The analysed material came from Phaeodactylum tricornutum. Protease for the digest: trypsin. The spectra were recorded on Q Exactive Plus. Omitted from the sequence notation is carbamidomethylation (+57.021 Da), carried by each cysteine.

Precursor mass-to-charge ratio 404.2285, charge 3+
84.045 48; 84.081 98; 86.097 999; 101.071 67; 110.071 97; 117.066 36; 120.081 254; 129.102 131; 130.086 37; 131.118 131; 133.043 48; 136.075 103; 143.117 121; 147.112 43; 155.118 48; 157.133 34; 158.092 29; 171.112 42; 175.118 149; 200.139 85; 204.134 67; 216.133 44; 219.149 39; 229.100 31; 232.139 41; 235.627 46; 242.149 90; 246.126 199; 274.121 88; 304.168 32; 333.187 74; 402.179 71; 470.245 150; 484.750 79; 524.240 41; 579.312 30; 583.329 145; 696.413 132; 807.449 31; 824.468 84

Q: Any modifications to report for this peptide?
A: No, nothing to report.

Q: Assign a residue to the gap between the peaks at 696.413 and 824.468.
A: The match is glutamine (Q): gap 128.055, residue mass 128.059.

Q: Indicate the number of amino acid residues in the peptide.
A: Residues: 10.

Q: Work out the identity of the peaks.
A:
imm. Q-NH3: 84.045
imm. L/I: 86.097
imm. Q: 101.071
imm. H: 110.071
imm. C(cam): 133.043
y1-NH3: 158.092
y1: 175.118
y2: 232.139
y4(2+): 235.627
int(LQ): 242.149
a2: 246.126
b2: 274.121
y3: 333.187
int(CLQ): 402.179
y4: 470.245
y5: 583.329
y6: 696.413
y7-NH3: 807.449
y7: 824.468

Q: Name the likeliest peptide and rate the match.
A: ICLQILHTGR
Conf.: confident
Not ruled out: none close

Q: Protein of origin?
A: Uncharacterized protein (PHATRDRAFT_31367, B7GEN5), residues 174 to 183.

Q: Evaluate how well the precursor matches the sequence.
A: m/z calculated: 404.2290. Resulting error: -1.3 ppm.

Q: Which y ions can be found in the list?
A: y1, y2, y3, y4, y5, y6 and y7.

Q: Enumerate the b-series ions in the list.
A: b2.